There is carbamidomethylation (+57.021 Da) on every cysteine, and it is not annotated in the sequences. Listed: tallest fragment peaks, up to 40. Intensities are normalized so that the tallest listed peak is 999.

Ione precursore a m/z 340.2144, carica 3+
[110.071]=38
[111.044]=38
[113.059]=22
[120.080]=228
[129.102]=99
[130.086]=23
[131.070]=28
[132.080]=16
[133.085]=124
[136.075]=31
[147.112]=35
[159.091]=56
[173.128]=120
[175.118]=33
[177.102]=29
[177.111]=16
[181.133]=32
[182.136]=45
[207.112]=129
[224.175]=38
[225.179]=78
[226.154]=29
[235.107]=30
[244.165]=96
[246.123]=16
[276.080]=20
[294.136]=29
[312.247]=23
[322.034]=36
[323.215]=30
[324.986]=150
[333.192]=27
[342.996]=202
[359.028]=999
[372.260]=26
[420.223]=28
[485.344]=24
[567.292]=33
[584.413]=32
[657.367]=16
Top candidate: SLSFVIKPK
Confidence: 99%
Mods: none; Calculated monoisotopic mass: 1017.6223 Da; Precursor error: -0.9 ppm; Share of listed intensity explained: 23%; Backbone bonds with an ion: 5 of 8; Measured neutral mass: 1017.621 Da; Residues whose order the peaks leave open: S1-F4
Matched peaks:
120.080 → F immonium
129.102 → y1-H2O
130.086 → y1-NH3
147.112 → y1
173.128 → a2
226.154 → y2-H2O
244.165 → y2
372.260 → y3
485.344 → y4
584.413 → y5

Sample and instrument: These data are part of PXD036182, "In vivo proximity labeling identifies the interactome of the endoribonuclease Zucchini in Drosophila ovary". Derived from Drosophila melanogaster. TurboID proximity labeling in Drosophila ovaries was used to map the proximal proteome of the piRNA biogenesis endoribonuclease Zucchini (Zuc). Biotinylated peptides from ovaries expressing Zuc-TurboID were compared with a control TurboID construct, here a nuclear export signal (NES) TurboID. The sample: material: ovary; extract: streptavidin-enriched biotinylated peptides. The protein sample was treated with trypsin for digestion. Setup: Orbitrap Eclipse, HCD.